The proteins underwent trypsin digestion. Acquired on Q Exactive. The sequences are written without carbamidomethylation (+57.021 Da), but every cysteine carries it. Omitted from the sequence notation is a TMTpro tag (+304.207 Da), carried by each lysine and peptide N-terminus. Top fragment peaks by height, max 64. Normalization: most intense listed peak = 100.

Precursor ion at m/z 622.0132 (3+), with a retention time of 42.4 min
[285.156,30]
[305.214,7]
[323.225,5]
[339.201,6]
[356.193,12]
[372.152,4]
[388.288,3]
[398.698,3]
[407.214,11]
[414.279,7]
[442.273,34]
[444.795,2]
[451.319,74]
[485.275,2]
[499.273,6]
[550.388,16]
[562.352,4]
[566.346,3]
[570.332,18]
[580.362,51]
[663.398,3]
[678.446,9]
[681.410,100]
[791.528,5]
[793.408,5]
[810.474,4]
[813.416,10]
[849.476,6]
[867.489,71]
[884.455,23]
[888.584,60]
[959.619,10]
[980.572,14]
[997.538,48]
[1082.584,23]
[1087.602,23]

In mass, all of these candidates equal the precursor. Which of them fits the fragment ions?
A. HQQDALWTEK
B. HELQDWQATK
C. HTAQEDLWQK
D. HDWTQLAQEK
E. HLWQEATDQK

A

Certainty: firm
Fragment assignments: 305.21 cleaved tag, 372.15 int QQD, 398.70 b4-NH3^2, 407.21 b4^2, 414.28 a1, 442.27 b1, 451.32 y1, 499.27 b6^2, 562.35 y2-H2O, 570.33 b2, 580.36 y2, 663.40 y3-H2O, 681.41 y3, 813.42 b4, 849.48 y4-H2O, 867.49 y4, 884.46 b5, 980.57 y5, 997.54 b6